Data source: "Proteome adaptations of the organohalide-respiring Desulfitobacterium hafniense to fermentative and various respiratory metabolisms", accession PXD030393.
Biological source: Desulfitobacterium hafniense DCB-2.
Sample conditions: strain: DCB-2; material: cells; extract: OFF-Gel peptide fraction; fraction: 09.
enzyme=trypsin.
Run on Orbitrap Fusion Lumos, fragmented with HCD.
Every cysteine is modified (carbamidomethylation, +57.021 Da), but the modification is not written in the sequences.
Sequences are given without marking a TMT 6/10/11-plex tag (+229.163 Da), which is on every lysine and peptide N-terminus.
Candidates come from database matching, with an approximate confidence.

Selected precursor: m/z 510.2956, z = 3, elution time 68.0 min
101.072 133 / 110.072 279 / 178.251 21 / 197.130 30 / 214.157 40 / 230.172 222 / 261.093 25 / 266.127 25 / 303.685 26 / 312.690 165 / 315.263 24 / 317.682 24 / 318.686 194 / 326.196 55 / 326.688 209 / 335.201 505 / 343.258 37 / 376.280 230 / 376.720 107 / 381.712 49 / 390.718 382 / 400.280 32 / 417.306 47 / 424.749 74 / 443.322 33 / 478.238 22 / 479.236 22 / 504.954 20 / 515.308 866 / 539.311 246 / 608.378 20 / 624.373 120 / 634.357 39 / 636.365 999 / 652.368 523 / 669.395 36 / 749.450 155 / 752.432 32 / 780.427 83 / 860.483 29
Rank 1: IGDHQLPM(+31.99)K (prob. 90%)
Elemental formula: C61[13C]8H115N15[15N]2O19S
Calculated monoisotopic mass: 1527.8485 Da
Mass error: +10.8 ppm
Bonds covered: 8 of 8
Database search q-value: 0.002
Protein: PSP1 domain protein (Dhaf_0062, B8FY26)
Protein positions: 93-101
Order not shown by the fragments: none
What each peak is:
101.072 133 [imm Q] / 110.072 279 [imm H] / 178.251 21 [?] / 197.130 30 [?] / 214.157 40 [?] / 230.172 222 [tag ion] / 261.093 25 [int. PM(+31.99)] / 266.127 25 [int. HQ] / 303.685 26 [?] / 312.690 165 [?] / 315.263 24 [a1] / 317.682 24 [b4-H2O^2] / 318.686 194 [y3^2] / 326.196 55 [?] / 326.688 209 [b4^2] / 335.201 505 [?] / 343.258 37 [b1] / 376.280 230 [y1] / 376.720 107 [?] / 381.712 49 [b5-H2O^2] / 390.718 382 [b5^2] / 400.280 32 [b2] / 417.306 47 [?] / 424.749 74 [?] / 443.322 33 [?] / 478.238 22 [?] / 479.236 22 [?] / 504.954 20 [?] / 515.308 866 [b3] / 539.311 246 [y2] / 608.378 20 [?] / 624.373 120 [a4] / 634.357 39 [b4-H2O] / 636.365 999 [y3] / 652.368 523 [b4] / 669.395 36 [?] / 749.450 155 [y4] / 752.432 32 [a5] / 780.427 83 [b5] / 860.483 29 [y5-NH3]